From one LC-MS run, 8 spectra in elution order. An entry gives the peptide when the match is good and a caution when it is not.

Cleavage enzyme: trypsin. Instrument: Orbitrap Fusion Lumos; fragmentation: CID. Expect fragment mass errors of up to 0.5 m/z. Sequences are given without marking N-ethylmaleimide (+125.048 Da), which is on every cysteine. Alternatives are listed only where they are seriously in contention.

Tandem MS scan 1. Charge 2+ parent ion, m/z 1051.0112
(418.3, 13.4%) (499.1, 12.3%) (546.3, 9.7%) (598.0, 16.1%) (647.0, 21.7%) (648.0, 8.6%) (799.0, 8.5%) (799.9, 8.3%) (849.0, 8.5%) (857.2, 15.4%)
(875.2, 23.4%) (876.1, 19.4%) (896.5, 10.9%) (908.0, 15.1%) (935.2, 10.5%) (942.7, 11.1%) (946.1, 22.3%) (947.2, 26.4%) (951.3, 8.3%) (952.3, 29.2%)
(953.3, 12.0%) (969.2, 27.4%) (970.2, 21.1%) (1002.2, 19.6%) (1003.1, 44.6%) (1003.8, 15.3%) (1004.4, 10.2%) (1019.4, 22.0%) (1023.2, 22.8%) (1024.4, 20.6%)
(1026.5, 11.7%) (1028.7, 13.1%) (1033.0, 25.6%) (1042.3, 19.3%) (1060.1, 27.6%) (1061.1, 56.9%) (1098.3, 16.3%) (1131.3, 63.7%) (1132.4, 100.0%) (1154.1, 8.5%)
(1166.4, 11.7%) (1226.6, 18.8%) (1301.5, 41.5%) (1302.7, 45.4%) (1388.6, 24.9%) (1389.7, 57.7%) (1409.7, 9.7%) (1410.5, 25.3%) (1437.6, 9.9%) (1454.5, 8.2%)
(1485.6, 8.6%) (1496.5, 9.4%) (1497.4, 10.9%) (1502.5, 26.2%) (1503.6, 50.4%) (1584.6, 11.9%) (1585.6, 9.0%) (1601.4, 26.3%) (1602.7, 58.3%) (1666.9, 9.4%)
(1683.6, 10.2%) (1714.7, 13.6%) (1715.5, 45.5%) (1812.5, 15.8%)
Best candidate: SQAVIVNSGIAN[Deamidated]ACTGAEGGR
How sure: tentative, 50%
Runners-up: SQAVIVN[Deamidated]SGIANACTGAEGGR (tentative, 40%)
Measured neutral mass: 2100.008 Da
Fragment ions (best match):
y4 418.3
b5 499.1
y6 546.3
b6 598.0
y7 647.0
y7 iso1 648.0
y8-H2O 857.2
y8 875.2
y18(2+) 908.0
y9 946.1
b10-H2O 951.3
b10-NH3 952.3
b10-NH3 iso1 953.3
b10 969.2
b10 iso1 970.2
y10 1061.1
y11 1132.4
b13 1226.6
y13 1302.7
y14 1389.7
b14-NH3 1437.6
b14 1454.5
y15 1503.6
y16-H2O or a16 1584.6
y16 1602.7
b17 1683.6
y17 1715.5
b18 1812.5

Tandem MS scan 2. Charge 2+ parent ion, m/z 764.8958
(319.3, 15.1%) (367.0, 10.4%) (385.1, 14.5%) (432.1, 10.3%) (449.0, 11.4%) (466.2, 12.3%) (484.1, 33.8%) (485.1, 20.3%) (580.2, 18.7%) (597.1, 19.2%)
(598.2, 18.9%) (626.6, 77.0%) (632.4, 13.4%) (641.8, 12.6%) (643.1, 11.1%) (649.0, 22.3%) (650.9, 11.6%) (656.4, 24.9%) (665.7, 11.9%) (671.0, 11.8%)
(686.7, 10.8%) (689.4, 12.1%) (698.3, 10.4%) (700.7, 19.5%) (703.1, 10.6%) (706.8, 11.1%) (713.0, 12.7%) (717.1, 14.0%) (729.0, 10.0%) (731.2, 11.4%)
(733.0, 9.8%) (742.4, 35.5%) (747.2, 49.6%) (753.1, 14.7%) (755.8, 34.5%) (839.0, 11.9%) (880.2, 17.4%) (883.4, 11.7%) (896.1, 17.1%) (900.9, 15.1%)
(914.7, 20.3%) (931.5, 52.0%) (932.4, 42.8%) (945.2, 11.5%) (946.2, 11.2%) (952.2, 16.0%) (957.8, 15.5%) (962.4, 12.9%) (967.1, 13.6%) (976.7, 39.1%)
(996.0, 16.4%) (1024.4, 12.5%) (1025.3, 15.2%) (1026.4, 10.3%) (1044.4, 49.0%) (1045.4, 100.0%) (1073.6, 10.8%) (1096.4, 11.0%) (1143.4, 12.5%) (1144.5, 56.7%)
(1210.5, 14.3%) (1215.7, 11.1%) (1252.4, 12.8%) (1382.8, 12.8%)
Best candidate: GAAGGAVLCAEALTAK picked at isotope +1
How sure: firm, 99%
Runners-up: n/a
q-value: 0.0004 | Measured neutral mass: 1527.777 Da (M+1 peak)
Fragment ions:
y3 319.3
b6-H2O 367.0
b6 385.1
y4 432.1
b7-H2O or y8(2+) 466.2
b7 484.1
b8 597.1
y6 632.4
y7 703.1
y8 931.5
b11 1025.3
b11 iso1 1026.4
y9 1044.4
b12 1096.4
y10 1143.4

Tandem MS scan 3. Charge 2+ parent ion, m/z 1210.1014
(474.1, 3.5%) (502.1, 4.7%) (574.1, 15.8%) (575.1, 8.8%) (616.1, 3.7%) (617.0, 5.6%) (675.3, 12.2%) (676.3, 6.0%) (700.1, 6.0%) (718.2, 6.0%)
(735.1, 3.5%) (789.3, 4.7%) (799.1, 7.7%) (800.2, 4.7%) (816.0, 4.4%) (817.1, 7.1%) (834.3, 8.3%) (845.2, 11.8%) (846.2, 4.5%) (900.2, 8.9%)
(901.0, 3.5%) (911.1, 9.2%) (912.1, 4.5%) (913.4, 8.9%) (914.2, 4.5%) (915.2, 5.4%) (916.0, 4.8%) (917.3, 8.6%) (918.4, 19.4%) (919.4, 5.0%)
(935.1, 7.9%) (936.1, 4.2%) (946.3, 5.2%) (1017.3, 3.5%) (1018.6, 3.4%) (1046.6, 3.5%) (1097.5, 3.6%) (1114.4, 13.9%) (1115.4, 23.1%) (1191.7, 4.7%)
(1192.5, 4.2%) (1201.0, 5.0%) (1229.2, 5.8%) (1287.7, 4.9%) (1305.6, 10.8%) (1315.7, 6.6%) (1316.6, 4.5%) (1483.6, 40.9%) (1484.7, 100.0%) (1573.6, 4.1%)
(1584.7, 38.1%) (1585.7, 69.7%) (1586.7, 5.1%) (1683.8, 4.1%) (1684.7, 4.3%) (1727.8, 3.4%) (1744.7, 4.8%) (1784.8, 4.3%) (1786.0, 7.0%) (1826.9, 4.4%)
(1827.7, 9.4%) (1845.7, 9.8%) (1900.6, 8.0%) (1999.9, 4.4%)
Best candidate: QQYVDTVTPASN[Deamidated]PATGLTPAGMAK
How sure: fair, 75%
Runners-up: QQYVDTVTPASNPATGLTPAGMAK picked at isotope +1 (speculative, 15%)
Measured neutral mass: 2418.188 Da
Fragment ions (best match):
b4-NH3 502.1
y6 574.1
b5-H2O 616.1
b5-NH3 617.0
y7 675.3
y7 iso1 676.3
b6-NH3 718.2
b6 735.1
b7-NH3 817.1
b7 834.3
y9 845.2
y9 iso1 846.2
b8-H2O 917.3
b8-NH3 918.4
b8-NH3 iso1 919.4
b8 935.1
b8 iso1 936.1
y10 946.3
y11 1017.3
y12-NH3 1097.5
y12 1114.4
precursor-H2O(2+) 1201.0
b12-H2O 1287.7
b12 1305.6
y16 1484.7
y17 1585.7
y17 iso1 1586.7
b17-NH3 1727.8
b17 1744.7
b18-H2O 1827.7
b18 1845.7
y20 1900.6
y21 1999.9

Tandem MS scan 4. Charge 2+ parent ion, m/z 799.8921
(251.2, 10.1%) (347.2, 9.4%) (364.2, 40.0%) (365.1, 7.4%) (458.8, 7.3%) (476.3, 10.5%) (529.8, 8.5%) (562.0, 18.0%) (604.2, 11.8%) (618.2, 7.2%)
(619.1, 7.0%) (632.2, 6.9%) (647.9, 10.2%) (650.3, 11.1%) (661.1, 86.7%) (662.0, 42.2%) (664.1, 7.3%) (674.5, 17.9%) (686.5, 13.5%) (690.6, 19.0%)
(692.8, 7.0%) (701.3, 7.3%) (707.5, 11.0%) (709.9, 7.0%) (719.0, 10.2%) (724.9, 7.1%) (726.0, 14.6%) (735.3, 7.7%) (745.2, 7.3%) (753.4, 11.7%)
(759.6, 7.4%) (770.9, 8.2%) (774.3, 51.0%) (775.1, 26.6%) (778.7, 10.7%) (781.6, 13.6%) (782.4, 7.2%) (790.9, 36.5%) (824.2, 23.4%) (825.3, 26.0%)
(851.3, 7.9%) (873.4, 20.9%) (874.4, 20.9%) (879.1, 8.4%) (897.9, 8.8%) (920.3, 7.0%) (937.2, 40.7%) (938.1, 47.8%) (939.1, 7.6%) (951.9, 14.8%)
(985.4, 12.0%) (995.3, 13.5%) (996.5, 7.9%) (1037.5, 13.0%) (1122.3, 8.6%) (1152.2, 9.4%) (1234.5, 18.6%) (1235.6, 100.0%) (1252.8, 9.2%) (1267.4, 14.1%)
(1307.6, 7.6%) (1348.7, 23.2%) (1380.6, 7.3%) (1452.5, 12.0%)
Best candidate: AFLDDYVIGQEEAK picked at isotope +1
How sure: firm, 99%
Runners-up: n/a
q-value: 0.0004 | Measured neutral mass: 1597.770 Da (M+1 peak)
Fragment ions:
b5 562.0
y5 604.2
y6 661.1
y6 iso1 662.0
y7 774.3
y7 iso1 775.1
b7 824.2
y8 873.4
b8-NH3 920.3
b8 937.2
b10 1122.3
b11-NH3 1234.5
b12 1380.6

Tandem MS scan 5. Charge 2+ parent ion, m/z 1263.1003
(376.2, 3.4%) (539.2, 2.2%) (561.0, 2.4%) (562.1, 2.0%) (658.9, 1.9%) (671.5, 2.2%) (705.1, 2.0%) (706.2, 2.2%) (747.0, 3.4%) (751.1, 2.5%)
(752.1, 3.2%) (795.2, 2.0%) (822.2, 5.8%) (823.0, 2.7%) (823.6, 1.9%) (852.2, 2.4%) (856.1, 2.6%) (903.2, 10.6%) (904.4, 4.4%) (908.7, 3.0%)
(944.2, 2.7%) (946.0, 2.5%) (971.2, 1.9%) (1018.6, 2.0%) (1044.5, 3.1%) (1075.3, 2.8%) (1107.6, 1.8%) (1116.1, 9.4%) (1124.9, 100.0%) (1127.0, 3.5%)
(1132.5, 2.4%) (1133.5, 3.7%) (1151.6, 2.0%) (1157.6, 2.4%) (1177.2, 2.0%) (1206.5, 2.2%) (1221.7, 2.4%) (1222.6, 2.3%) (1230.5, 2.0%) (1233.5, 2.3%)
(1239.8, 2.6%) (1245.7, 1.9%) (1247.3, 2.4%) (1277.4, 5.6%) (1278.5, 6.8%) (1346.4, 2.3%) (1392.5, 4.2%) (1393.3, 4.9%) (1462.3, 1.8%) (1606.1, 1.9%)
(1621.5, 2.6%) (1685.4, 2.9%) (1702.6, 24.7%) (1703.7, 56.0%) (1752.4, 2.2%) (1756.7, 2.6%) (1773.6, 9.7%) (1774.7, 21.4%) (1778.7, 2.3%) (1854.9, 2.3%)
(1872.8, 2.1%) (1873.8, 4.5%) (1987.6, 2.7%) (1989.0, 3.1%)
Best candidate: IYPYDVAPNVDTTGDGVADEGSLR picked at isotope +1
How sure: good, 85%
Runners-up: IYPYDVAPN[Deamidated]VDTTGDGVADEGSLR (speculative, 10%)
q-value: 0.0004 | Measured neutral mass: 2524.186 Da (M+1 peak)
Fragment ions (best match):
b6 751.1
b7 822.2
y9 903.2
y9 iso1 904.4
y11 1075.3
y22(2+) 1124.9
b11-NH3 1230.5
y13 1277.4
y14 1392.5
b15 1621.5
y17 1702.6
y18-NH3 1756.7
y18 1773.6
y19 1872.8

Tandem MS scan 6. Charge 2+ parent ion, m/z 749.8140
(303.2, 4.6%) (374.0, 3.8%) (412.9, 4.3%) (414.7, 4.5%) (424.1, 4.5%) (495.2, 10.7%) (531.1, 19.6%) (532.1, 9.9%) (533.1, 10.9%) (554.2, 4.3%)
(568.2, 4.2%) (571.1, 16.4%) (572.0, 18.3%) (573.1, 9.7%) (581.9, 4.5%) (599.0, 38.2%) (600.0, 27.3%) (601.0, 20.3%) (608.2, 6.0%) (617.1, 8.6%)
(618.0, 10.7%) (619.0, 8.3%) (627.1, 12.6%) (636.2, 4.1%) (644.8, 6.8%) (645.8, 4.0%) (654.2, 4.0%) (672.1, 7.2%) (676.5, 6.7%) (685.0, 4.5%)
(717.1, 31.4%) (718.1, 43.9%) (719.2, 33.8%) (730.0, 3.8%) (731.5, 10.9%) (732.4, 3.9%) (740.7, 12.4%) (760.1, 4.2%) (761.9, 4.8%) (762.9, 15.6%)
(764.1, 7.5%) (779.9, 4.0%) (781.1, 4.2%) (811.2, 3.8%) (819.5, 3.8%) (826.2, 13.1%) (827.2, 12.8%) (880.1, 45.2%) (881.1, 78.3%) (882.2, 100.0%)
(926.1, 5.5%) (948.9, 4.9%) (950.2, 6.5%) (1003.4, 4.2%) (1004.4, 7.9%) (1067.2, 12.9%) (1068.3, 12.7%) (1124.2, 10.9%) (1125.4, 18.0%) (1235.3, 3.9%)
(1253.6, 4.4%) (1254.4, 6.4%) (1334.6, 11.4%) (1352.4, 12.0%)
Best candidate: EDEGWYWCGVK picked at isotope +2
How sure: firm, 99%
Runners-up: n/a
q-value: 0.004 | Protein: Polymeric immunoglobulin receptor (Pigr, O70570) | Protein positions: 539-549 | Protein's organism: Mus musculus | Measured neutral mass: 1497.613 Da (M+2 peak)
Fragment ions:
y3 303.2
b3 374.0
b4-H2O 412.9
y4 531.1
b5-H2O 599.0
b5 617.1
y9(2+) 627.1
y5 717.1
b6-H2O 761.9
y6 880.1
y9-NH3 1235.3

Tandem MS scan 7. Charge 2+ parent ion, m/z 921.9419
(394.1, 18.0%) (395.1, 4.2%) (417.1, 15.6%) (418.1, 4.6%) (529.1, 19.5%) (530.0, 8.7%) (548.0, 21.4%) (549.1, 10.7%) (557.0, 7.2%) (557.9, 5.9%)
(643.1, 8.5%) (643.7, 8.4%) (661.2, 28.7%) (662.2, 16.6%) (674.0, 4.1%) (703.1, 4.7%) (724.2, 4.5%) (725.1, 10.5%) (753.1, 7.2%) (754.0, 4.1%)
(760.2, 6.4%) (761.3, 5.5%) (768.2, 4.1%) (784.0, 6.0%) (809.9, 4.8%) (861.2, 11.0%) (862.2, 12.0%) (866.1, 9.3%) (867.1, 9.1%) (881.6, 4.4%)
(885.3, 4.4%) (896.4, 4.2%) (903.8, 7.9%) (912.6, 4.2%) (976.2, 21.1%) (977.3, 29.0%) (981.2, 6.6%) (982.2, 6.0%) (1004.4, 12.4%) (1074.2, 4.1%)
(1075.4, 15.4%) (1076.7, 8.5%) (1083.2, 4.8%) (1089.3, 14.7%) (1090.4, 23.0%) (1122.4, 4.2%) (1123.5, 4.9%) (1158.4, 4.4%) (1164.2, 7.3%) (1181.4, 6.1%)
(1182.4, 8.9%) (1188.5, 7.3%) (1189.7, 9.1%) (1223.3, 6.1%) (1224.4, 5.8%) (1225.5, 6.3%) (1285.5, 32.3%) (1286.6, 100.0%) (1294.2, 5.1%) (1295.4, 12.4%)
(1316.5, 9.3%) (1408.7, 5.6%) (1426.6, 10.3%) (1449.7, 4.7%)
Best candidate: YDDYPVLDTVIMGNAR picked at isotope +1
How sure: firm, 99%
Runners-up: n/a
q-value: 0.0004 | Measured neutral mass: 1841.869 Da (M+1 peak)
Fragment ions:
b3 394.1
b3 iso1 395.1
y4 417.1
y4 iso1 418.1
a4 529.1
y5 548.0
b4 557.0
y6-H2O or y12(2+) 643.1
y6 661.2
a6 725.1
b6 753.1
b6 iso1 754.0
y7 760.2
y8 861.2
b7 866.1
y9 976.2
b8 981.2
y10 1089.3
b10 1181.4
y11 1188.5
y12 1285.5

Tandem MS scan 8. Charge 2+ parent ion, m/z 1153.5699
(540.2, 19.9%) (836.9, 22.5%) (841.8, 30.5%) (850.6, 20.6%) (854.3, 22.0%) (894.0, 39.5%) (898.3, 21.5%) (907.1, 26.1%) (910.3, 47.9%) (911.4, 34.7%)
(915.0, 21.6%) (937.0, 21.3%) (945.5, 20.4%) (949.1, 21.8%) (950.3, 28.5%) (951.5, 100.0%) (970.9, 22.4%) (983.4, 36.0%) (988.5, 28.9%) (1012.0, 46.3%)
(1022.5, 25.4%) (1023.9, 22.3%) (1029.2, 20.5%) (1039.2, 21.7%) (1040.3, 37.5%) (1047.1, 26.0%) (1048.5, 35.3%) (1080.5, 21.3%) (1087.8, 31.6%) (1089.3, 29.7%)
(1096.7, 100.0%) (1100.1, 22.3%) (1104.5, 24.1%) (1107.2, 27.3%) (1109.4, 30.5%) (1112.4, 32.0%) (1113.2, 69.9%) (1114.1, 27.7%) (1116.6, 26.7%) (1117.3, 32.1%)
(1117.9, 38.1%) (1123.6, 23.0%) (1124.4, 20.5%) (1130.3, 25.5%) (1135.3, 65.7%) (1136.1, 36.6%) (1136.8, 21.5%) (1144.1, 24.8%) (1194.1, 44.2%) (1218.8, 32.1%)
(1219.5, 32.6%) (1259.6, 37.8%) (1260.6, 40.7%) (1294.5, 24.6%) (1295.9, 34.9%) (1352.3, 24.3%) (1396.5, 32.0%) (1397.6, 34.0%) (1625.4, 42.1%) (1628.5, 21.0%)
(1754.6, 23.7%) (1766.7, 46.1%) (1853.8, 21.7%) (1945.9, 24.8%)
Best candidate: IPEIVECHFTTGPYTMLTK picked at isotope +1
How sure: firm, 99%
Runners-up: n/a
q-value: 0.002 | Measured neutral mass: 2305.125 Da (M+1 peak)
Fragment ions:
y8 910.3
y8 iso1 911.4
y16(2+) 983.4
y17(2+) 1048.5
y18(2+) 1096.7
y10 1112.4
precursor-H2O(2+) 1144.1
y11 1259.6
b10 1294.5
y12 1396.5
y12 iso1 1397.6